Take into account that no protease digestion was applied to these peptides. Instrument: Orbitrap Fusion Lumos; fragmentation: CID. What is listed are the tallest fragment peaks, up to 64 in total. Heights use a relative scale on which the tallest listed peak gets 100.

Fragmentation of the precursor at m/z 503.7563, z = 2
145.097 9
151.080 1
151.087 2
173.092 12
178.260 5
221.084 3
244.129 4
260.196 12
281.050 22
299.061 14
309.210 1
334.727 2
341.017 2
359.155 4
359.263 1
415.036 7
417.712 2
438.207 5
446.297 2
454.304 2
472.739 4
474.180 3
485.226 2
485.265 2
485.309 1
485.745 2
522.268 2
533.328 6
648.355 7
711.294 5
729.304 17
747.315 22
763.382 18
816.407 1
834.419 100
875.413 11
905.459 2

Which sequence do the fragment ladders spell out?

With a charge of 2+, the precursor at m/z 503.7563 amounts to 1005.498 Da as a neutral molecule.

y series, C-terminal end first, starting from the mass of water plus a proton (19.018):
y2 260.196: +241.178 = a gap that could be K + L/I
y3 359.263: +99.067 = V
y4 446.297: +87.034 = S
y5 533.328: +87.031 = S
y6 648.355: +115.027 = D
y7 763.382: +115.027 = D
y8 834.419: +71.037 = A
y9 905.459: +71.040 = A
From the end of the y ladder to the whole peptide (MH+): 101.05 = T

The b-ion series, read from the N-terminus, with a start of 1.007 (one proton):
b2 173.092: +172.085 = a gap that could be A + T
b3 244.129: +71.037 = A
b4 359.155: +115.026 = D
b5 474.180: +115.025 = D
b? 747.315: +273.135 = an unresolved gap
b? 875.413: +128.098 = K
Last b ion to whole peptide (MH+, less water): 113.08 = L/I

The assignment is TAADDSSVKL, and calculation gives its mass as 1005.498 Da. These steps cannot tell L from I.

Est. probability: 0.99
Peak labels: 260.196 = y2, 359.263 = y3, 446.297 = y4, 533.328 = y5, 648.355 = y6, 763.382 = y7, 834.419 = y8, 417.712 = y8++, 905.459 = y9, 173.092 = b2, 244.129 = b3, 359.155 = b4, 474.180 = b5, 747.315 = b8, 875.413 = b9, 438.207 = b9++, 816.407 = y8-H2O, 729.304 = b8-H2O, 145.097 = a2